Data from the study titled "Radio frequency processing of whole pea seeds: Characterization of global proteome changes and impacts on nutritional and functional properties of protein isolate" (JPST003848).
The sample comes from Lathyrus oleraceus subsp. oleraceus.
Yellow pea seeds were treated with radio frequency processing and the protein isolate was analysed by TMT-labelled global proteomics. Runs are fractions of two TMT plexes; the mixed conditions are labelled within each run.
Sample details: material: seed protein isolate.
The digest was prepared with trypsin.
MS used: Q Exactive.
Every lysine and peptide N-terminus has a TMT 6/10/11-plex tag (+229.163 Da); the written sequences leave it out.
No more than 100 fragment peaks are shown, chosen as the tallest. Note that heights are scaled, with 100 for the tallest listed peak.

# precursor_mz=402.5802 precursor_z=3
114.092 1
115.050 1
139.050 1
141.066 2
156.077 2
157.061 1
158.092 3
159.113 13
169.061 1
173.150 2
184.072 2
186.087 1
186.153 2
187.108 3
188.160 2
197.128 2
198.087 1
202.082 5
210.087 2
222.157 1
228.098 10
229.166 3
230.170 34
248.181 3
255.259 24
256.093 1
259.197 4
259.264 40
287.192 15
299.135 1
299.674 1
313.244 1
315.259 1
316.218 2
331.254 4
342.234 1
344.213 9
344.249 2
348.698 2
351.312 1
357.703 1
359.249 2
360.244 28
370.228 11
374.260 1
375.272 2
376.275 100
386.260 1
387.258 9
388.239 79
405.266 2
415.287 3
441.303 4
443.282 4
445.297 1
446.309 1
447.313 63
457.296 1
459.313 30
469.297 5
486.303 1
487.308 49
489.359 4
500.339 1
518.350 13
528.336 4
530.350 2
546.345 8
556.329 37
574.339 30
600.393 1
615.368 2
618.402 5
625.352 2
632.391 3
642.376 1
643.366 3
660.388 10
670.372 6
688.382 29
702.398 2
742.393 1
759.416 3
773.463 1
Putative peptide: GTVSNAAK (99%)
Formula: C46[13C]8H94N12[15N]2O16
Bond coverage: 7 of 7
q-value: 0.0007
Residues whose order the peaks leave open: none
Annotated peaks: 376.275 is y1, 447.313 is y2, 518.350 is y3, 632.391 is y4, 287.192 is b1, 388.239 is b2, 487.308 is b3, 574.339 is b4, 688.382 is b5, 759.416 is b6, 359.249 is y1-NH3, 500.339 is y3-H2O, 615.368 is y4-NH3, 702.398 is y5-NH3, 370.228 is b2-H2O, 469.297 is b3-H2O, 556.329 is b4-H2O, 670.372 is b5-H2O, 742.393 is b6-NH3, 259.197 is a1, 360.244 is a2, 459.313 is a3, 546.345 is a4, 660.388 is a5, 158.092 is internal NA-CO, 159.113 is internal VS-CO, 184.072 is internal SN-H2O, 186.087 is internal NA, 187.108 is internal VS, 202.082 is internal SN, 230.170 is intact tag